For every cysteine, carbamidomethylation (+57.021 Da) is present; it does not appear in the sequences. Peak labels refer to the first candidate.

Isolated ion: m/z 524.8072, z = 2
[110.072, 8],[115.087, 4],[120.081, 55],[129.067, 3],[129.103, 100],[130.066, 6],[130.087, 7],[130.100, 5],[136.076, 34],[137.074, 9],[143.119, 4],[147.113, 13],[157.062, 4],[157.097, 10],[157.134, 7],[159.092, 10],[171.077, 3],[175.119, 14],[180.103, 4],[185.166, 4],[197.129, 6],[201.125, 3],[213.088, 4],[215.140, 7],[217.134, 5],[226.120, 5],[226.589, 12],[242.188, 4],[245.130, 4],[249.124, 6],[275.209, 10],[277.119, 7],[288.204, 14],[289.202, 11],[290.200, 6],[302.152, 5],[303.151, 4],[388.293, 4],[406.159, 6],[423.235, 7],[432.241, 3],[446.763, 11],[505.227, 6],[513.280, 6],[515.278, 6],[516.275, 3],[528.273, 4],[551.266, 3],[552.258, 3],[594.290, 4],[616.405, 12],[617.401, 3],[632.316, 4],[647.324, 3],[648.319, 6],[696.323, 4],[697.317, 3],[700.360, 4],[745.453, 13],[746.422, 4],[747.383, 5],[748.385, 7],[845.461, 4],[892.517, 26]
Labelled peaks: {"147.113": "y1 +K", "275.209": "y2 +K", "388.293": "y3 +I", "616.405": "y5 +EV", "745.453": "y6 +E", "892.517": "y7 +F", "446.763": "y7 2+", "157.097": "b2 +GV", "130.087": "y1-NH3", "129.103": "a2", "242.188": "IK internal", "249.124": "FE-CO internal", "277.119": "FE internal", "505.227": "VFEE internal", "120.081": "imm. F"}
Proposed peptide: GVFEEVIKK, 99%
Modifications: none; Monoisotopic mass: 1047.5964 Da; Precursor mass error: +3.2 ppm; Backbone bonds with an ion: 6 of 8; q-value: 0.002

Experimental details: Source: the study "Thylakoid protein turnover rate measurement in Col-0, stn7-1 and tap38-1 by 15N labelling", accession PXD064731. The specimen is from Arabidopsis thaliana. Conditions of this sample: strain: Col-0; genotype: wild type; treatment: 15N metabolic labelling. Proteolytic enzyme: trypsin. Spectra from Orbitrap Exploris 240, fragmentation method HCD.